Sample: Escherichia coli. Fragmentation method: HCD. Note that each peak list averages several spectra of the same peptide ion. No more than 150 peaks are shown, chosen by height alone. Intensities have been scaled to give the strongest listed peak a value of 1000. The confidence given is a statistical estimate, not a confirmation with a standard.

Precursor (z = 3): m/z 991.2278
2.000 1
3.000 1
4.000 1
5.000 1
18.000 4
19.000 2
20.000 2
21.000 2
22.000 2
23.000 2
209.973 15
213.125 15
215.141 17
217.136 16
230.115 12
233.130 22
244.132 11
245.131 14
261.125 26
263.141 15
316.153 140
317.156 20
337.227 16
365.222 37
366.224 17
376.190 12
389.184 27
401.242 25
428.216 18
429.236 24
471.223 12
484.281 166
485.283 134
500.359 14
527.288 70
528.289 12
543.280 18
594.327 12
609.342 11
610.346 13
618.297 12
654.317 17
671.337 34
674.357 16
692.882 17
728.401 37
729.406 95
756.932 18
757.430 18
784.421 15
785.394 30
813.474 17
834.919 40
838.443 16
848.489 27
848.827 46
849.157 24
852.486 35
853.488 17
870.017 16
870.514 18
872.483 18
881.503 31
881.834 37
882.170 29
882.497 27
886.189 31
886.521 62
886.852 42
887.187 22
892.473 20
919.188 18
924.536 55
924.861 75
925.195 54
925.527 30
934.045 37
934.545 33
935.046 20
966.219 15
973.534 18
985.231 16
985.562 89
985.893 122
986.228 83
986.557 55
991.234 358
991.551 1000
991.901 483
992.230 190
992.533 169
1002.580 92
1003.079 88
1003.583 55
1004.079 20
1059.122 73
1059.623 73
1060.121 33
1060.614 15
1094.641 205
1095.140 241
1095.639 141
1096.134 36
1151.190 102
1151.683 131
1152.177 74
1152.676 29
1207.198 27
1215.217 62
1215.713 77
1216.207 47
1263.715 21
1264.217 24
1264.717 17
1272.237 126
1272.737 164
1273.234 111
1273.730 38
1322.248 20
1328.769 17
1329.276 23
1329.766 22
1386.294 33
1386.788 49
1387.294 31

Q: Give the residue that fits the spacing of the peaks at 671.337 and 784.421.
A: The distance between the peaks is 113.084, which fits the residue mass of leucine or isoleucine (L/I), 113.084.

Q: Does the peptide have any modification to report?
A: The answer is no.

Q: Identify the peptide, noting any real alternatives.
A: SLDINQIALHQLIKRDEQNLELVLR
ID confidence: firm, 98%
Could also be: none

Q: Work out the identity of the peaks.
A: [(500.359, "y(4)"), (692.882, "y(11)++"), (756.932, "y(12)++"), (813.474, "y(13)++"), (870.017, "y(14)++"), (934.045, "y(15)++"), (1002.580, "y(16)++"), (1059.122, "y(17)++"), (1094.641, "y(18)++"), (1151.190, "y(19)++"), (1215.217, "y(20)++"), (1272.237, "y(21)++"), (1328.769, "y(22)++"), (886.189, "y(22)+++"), (1386.294, "y(23)++"), (924.536, "y(23)+++"), (316.153, "b(3)"), (429.236, "b(4)"), (543.280, "b(5)"), (671.337, "b(6)"), (784.421, "b(7)"), (484.281, "y(8)-NH3++"), (1263.715, "y(21)-NH3++"), (654.317, "b(6)-NH3"), (838.443, "b(8)-NH3"), (401.242, "a(4)"), (985.231, "p-H2O+++"), (985.562, "p-NH3+++"), (991.234, "p+++"), (471.223, "internal-DINQ"), (317.156, "b(3) 13C"), (757.430, "y(12)++ 13C"), (870.514, "y(14)++ 13C"), (886.521, "y(22)+++ 13C"), (886.852, "y(22)+++ 13C2"), (887.187, "y(22)+++ 13C3"), (924.861, "y(23)+++ 13C"), (925.195, "y(23)+++ 13C2"), (925.527, "y(23)+++ 13C3"), (934.545, "y(15)++ 13C"), (935.046, "y(15)++ 13C2"), (985.893, "p-NH3+++ 13C"), (986.228, "p-NH3+++ 13C2"), (986.557, "p-NH3+++ 13C3"), (1003.079, "y(16)++ 13C"), (1003.583, "y(16)++ 13C2"), (1004.079, "y(16)++ 13C3"), (1059.623, "y(17)++ 13C"), (1060.121, "y(17)++ 13C2"), (1060.614, "y(17)++ 13C3"), (1095.140, "y(18)++ 13C"), (1095.639, "y(18)++ 13C2"), (1096.134, "y(18)++ 13C3"), (1151.683, "y(19)++ 13C"), (1152.177, "y(19)++ 13C2"), (1152.676, "y(19)++ 13C3"), (1215.713, "y(20)++ 13C"), (1216.207, "y(20)++ 13C2"), (1264.217, "y(21)-NH3++ 13C"), (1264.717, "y(21)-NH3++ 13C2"), (1272.737, "y(21)++ 13C"), (1273.234, "y(21)++ 13C2"), (1273.730, "y(21)++ 13C3"), (1329.276, "y(22)++ 13C"), (1329.766, "y(22)++ 13C2"), (1386.788, "y(23)++ 13C"), (1387.294, "y(23)++ 13C2")]